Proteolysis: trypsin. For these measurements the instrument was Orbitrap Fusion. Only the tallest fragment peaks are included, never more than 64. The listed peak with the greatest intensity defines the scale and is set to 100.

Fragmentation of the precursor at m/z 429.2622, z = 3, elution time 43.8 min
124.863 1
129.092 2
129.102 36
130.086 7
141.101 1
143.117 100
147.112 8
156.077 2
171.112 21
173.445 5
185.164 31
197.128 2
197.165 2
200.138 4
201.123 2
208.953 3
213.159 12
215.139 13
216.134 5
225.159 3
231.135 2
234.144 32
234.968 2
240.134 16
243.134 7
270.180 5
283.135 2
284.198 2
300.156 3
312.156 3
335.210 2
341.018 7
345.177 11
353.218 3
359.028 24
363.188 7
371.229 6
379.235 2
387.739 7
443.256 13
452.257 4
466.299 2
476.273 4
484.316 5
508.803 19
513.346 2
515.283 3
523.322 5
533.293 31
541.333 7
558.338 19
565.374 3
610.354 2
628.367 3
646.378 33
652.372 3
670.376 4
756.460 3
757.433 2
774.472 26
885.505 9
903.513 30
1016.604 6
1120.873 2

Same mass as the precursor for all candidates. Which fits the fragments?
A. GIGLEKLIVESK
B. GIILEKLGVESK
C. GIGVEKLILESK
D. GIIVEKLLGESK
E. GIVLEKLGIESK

E
Matching the b and y ions to the spectrum gives 5 for A, 6 for B, 6 for C, 12 for D and 15 for E.

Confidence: high, 99%
Assigned peaks:
y1-H2O: 129.102
y1-NH3: 130.086
a2: 143.117
y1: 147.112
b2: 171.112
internal IV-CO: 185.164
internal IV: 213.159
internal LE-CO: 215.139
y2-H2O: 216.134
y2: 234.144
internal LE: 243.134
b3: 270.180
internal LGI: 284.198
internal GIE: 300.156
y3-H2O: 345.177
internal LEK-H2O: 353.218
y3: 363.188
internal LEK: 371.229
y7^2: 387.739
y8-H2O^2: 443.256
y8^2: 452.257
y4: 476.273
internal LEKL: 484.316
y9^2: 508.803
y5-H2O: 515.283
y5: 533.293
y10^2: 558.338
y6-H2O: 628.367
y6: 646.378
y7-H2O: 756.460
y7: 774.472
y8-H2O: 885.505
y8: 903.513
y9: 1016.604